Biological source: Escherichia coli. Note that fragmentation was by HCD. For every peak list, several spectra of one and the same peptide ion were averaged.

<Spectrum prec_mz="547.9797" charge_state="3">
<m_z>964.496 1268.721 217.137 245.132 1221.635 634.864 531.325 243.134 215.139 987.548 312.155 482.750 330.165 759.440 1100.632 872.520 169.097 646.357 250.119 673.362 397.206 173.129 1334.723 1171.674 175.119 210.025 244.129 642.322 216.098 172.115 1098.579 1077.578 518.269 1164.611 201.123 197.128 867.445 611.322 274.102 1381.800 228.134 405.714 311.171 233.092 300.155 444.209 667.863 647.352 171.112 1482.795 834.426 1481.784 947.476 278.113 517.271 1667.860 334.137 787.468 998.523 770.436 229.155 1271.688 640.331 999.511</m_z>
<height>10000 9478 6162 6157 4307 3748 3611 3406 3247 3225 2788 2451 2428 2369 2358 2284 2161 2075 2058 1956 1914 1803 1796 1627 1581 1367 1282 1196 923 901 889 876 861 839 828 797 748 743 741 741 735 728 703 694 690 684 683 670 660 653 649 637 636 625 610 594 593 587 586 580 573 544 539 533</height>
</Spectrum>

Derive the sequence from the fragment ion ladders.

Precursor m/z 547.9797 at 3+ works out to 1640.917 Da neutral mass.

y series, read from the C-terminus, beginning at water plus a proton (19.018):
y1 175.119: +156.101 = R
y(n) 531.325: +356.206 = a stretch of undetermined residues
y(n) 646.357: +115.032 = D
y(n) 759.440: +113.083 = L/I
y(n) 872.520: +113.080 = L/I
y(n) 987.548: +115.028 = D
y(n) 1100.632: +113.084 = L/I
y(n) 1171.674: +71.042 = A
y(n) 1268.721: +97.047 = P
y(n) 1381.800: +113.079 = L/I
Last y -> MH+ (whole peptide): 260.12 = a gap (could be L/I + M(+15.99), or P + Y, in either order)

Sequence with mass gaps: [260.12]LPALDLLD[356.206]R. L = Leu or Ile.

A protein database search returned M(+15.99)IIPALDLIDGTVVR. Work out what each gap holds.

260.12: M(+15.99)I, 260.119 by calculation
356.206: GTVV, 356.206 by calculation
Calculated mass 1640.917 Da; observed 1640.917 Da.

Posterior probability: 0.98
Assignments: 175.119 [y(1) +R] | 531.325 [y(5)] | 646.357 [y(6) +D] | 759.440 [y(7) +I] | 872.520 [y(8) +L] | 987.548 [y(9) +D] | 1100.632 [y(10) +L] | 1171.674 [y(11) +A] | 1268.721 [y(12) +P] | 634.864 [y(12)(2+)] | 1381.800 [y(13) +I] | 197.128 [b(2)-CH4SO] | 274.102 [internal DGT] | 300.155 [internal ALD] | 397.206 [internal PALD] | 647.352 [y(6)+i]